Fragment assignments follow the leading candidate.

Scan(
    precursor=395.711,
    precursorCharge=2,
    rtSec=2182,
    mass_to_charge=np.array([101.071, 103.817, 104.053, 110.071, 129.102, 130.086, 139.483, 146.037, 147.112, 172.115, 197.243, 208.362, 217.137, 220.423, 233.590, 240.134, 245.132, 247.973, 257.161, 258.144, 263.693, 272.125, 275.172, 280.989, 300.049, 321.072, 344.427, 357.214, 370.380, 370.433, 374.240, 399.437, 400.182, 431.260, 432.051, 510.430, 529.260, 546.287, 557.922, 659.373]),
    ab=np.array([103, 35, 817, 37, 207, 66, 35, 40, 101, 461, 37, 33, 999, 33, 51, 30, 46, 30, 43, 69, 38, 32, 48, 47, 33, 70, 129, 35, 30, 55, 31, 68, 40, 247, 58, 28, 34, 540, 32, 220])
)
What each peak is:
Q immonium 101.071
M immonium 104.053
y1-18 129.102
y1-17 130.086
y1 147.112
a2 217.137
b2 245.132
y2-18 257.161
y2-17 258.144
int. N[Deamidated]GV 272.125
y2 275.172
y3-17 357.214
y3 374.240
int. N[Deamidated]GVQ 400.182
y4 431.260
y5-17 529.260
y5 546.287
y6 659.373
Likeliest peptide: MLN[Deamidated]GVQK
Match probability: 99%
Runners-up: none
Calculated mass: 789.4055 Da; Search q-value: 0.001; Observed mass: 789.407 Da; Residues whose order the peaks leave open: none

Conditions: The sample: material: cell-free expression reaction (PURE system); time: 16 h at 37 °C; extract: tryptic digest. Protein digestion was performed with trypsin. Instrument = Q Exactive.